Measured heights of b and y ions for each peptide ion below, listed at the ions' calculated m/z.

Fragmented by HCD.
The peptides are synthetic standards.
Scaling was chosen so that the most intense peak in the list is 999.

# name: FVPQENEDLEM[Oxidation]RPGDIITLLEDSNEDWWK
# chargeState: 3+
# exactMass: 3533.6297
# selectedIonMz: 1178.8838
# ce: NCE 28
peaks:
[147.113,366] <y1>;
[247.144,524] <b2>;
[333.192,999] <y2>;
[344.197,72] <b3>;
[472.255,90] <b4>;
[519.271,971] <y3>;
[634.298,428] <y4>;
[763.341,194] <y5>;
[877.384,598] <y6>;
[938.952,69] <y15^2>;
[964.416,835] <y7>;
[967.463,91] <y16^2>;
[1079.443,613] <y8>;
[1094.039,189] <y18^2>;
[1164.083,165] <b20^2>;
[1167.557,195] <y19^2>;
[1208.485,888] <y9>;
[1232.078,146] <y20^2>;
[1288.620,202] <y21^2>;
[1321.570,666] <y10>;
[1346.134,174] <y22^2>;
[1410.655,124] <y23^2>;
[1434.654,281] <y11>;
[1532.198,247] <y25^2>;
[1535.701,430] <y12>;
[1644.754,182] <y27^2>;
[1648.785,93] <y13>;
[1761.869,159] <y14>

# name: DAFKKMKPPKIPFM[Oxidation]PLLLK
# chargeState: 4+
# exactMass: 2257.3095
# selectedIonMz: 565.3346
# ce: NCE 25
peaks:
[147.113,350] <y1>;
[187.071,131] <b2>;
[260.197,125] <y2>;
[425.236,633] <b7^2>;
[428.921,58] <b11^3>;
[470.624,443] <y12^3>;
[473.763,207] <b8^2>;
[487.791,147] <y8^2>;
[510.295,89] <b13^3>;
[522.289,77] <b9^2>;
[559.307,999] <b14^3>;
[583.418,428] <y5>;
[586.336,95] <b10^2>;
[591.658,63] <b15^3>;
[629.353,200] <b16^3>;
[642.400,188] <y16^3>;
[642.878,160] <b11^2>;
[656.907,193] <y11^2>;
[667.047,251] <b17^3>;
[691.422,384] <y17^3>;
[704.742,94] <b18^3>;
[705.433,799] <y12^2>;
[838.457,93] <b14^2>;
[849.465,122] <b7>

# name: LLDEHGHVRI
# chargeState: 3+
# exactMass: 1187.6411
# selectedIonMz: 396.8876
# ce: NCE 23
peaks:
[132.102,4] <y1>;
[227.175,60] <b2>;
[288.203,15] <y2>;
[291.180,10] <y5^2>;
[342.202,5] <b3>;
[359.709,122] <y6^2>;
[387.271,16] <y3>;
[424.230,98] <y7^2>;
[481.744,999] <y8^2>;
[524.330,32] <y4>;
[529.281,29] <b9^2>;
[538.286,892] <y9^2>;
[581.352,80] <y5>;
[718.411,17] <y6>

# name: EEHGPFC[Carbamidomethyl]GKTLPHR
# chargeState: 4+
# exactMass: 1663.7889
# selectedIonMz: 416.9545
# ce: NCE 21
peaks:
[175.119,229] <y1>;
[205.119,574] <y3^2>;
[259.092,46] <b2>;
[312.178,331] <y2>;
[323.508,59] <y8^3>;
[349.151,66] <b6^2>;
[396.151,58] <b3>;
[404.743,552] <y7^2>;
[404.882,689] <y10^3>;
[409.231,999] <y3>;
[423.889,575] <y11^3>;
[469.575,982] <y12^3>;
[484.758,810] <y8^2>;
[512.589,68] <y13^3>;
[558.293,273] <y9^2>;
[623.362,201] <y5>;
[628.790,73] <b11^2>;
[697.294,52] <b6>

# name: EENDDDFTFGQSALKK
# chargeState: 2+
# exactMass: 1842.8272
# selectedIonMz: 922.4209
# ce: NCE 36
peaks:
[147.113,460] <y1>;
[259.092,132] <b2>;
[275.208,738] <y2>;
[373.135,119] <b3>;
[388.292,190] <y3>;
[459.329,314] <y4>;
[546.361,552] <y5>;
[731.441,855] <y7>;
[878.509,999] <y8>;
[979.557,967] <y9>;
[1126.625,400] <y10>;
[1241.652,180] <y11>;
[1356.679,164] <y12>